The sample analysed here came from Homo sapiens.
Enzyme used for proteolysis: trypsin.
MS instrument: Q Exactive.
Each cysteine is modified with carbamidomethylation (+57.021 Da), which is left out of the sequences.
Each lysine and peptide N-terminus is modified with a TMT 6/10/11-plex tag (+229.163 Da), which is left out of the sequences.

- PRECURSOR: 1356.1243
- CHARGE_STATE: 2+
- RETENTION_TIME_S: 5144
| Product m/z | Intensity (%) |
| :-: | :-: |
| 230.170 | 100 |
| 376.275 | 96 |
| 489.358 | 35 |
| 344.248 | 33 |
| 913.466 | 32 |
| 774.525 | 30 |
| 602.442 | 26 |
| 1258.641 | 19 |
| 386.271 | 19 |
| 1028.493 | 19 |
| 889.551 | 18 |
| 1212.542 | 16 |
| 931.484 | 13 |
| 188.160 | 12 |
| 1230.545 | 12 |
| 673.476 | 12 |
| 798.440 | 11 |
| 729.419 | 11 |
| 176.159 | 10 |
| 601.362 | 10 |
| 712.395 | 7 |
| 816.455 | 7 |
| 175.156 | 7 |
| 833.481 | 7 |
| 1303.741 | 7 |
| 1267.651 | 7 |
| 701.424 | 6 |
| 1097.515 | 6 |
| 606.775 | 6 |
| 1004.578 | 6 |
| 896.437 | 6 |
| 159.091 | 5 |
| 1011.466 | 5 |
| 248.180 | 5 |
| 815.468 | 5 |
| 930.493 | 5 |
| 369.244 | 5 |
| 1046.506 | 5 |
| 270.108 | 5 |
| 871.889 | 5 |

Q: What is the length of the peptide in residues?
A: The peptide is 19 residues long.

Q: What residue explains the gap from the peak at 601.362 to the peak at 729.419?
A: The gap amounts to 128.057; the matching residue is glutamine (Q) at residue mass 128.059.

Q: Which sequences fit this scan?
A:
1. RGTGQS[+79.9663]DDS[+79.9663]DIWDDTALIK 99%

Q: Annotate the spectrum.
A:
230.170	whole tag
376.275	y(1)
489.358	y(2)
913.466	b(7)-H3PO4
774.525	y(5)
602.442	y(3)
386.271	b(1)
1028.493	b(8)-H3PO4
889.551	y(6)
673.476	y(4)
798.440	b(6)-H3PO4
729.419	b(5)
601.362	b(4)
712.395	b(5)-NH3
1303.741	y(9)
701.424	a(5)
1004.578	y(7)
159.091	immonium W

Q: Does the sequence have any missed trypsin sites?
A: It contains 1, located after R1.